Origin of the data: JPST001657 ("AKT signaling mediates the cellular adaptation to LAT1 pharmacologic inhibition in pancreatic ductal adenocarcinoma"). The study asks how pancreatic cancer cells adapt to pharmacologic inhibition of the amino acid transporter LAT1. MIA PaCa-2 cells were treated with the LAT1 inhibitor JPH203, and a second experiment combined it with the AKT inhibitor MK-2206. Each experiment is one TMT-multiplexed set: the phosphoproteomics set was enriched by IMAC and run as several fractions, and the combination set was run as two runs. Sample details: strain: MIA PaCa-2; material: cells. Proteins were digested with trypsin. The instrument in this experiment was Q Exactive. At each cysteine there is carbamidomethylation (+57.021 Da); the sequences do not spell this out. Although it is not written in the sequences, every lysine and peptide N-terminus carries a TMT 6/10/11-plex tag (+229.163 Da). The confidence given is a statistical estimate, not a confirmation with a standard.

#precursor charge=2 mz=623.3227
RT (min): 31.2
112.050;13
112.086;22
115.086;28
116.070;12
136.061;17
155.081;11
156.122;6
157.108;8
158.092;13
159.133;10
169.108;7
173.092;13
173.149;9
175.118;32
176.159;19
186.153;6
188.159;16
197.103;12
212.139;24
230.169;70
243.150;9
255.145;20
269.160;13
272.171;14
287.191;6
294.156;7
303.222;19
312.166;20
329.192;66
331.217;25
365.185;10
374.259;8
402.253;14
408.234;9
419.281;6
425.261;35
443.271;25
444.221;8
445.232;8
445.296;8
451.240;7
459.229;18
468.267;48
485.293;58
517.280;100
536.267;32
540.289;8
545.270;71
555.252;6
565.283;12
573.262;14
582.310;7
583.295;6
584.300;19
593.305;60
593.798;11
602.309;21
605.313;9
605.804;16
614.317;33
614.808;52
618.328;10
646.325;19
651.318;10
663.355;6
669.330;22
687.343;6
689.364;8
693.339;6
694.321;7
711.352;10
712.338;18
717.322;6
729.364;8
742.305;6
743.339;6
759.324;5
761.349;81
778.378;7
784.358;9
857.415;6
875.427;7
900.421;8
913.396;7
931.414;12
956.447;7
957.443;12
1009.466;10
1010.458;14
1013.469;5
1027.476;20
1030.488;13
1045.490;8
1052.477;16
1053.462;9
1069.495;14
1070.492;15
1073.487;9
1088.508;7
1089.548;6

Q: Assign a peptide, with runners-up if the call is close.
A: TADEDRGPR [99%]

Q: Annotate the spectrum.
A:
112.086  imm R-NH3
155.081  int. GP
157.108  y1-H2O
158.092  y1-NH3
175.118  y1
230.169  whole tag
243.150  y4^2
255.145  y2-NH3
272.171  y2
303.222  a1
312.166  y3-NH3
329.192  y3
331.217  b1
365.185  y6^2
374.259  a2
402.253  b2
459.229  b6^2
468.267  y4-NH3
485.293  y4
517.280  b3
536.267  b8^2
582.310  y5-H2O
583.295  y5-NH3
614.317  precursor-H2O^2
614.808  precursor-NH3^2
618.328  a4
646.325  b4
711.352  y6-H2O
712.338  y6-NH3
729.364  y6
743.339  b5-H2O
761.349  b5
900.421  b6-NH3
957.443  b7-NH3

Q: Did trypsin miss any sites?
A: 1 skipped, after R6.